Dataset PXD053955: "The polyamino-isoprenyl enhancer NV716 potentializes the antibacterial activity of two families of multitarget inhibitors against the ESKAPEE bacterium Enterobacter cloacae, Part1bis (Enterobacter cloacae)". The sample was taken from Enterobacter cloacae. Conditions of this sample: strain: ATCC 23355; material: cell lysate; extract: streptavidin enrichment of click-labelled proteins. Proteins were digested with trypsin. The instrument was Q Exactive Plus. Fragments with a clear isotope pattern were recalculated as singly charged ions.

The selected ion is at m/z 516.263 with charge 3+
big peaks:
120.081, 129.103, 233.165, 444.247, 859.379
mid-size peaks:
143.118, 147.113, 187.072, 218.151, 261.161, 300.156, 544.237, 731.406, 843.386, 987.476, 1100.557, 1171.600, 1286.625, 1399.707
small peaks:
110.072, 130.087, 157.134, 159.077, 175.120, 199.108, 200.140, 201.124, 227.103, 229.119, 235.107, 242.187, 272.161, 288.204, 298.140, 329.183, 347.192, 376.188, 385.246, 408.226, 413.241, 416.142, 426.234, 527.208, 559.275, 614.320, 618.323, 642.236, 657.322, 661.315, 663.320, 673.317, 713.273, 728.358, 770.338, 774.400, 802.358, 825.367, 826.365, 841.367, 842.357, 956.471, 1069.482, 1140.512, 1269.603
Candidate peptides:
- FLDALKGENDPEAK - 99%
Calculated mass: 1545.7675 Da
Matched intensity: 84%
Backbone bonds with an ion: 13 of 13
Residues whose order the peaks leave open: none
What each peak is:
mz,ion
147.113,y1 +K
218.151,y2 +A
347.192,y3 +E
444.247,y4 +P
559.275,y5 +D
673.317,y6 +N
802.358,y7 +E
859.379,y8 +G
987.476,y9 +K
1100.557,y10 +L
1171.600,y11 +A
1286.625,y12 +D
1399.707,y13 +L
261.161,b2 +FL
376.188,b3 +D
129.103,y1-H2O
130.087,y1-NH3
200.140,y2-H2O
201.124,y2-NH3
329.183,y3-H2O
426.234,y4-H2O
841.367,y8-H2O
842.357,y8-NH3
1269.603,y12-NH3
233.165,a2
159.077,DA-CO internal
187.072,DA internal
199.108,PE-CO internal
227.103,PE internal
229.119,LD internal
242.187,LK internal
298.140,PEA internal
300.156,LDA internal
413.241,LDAL internal
416.142,GEND internal
120.081,imm. F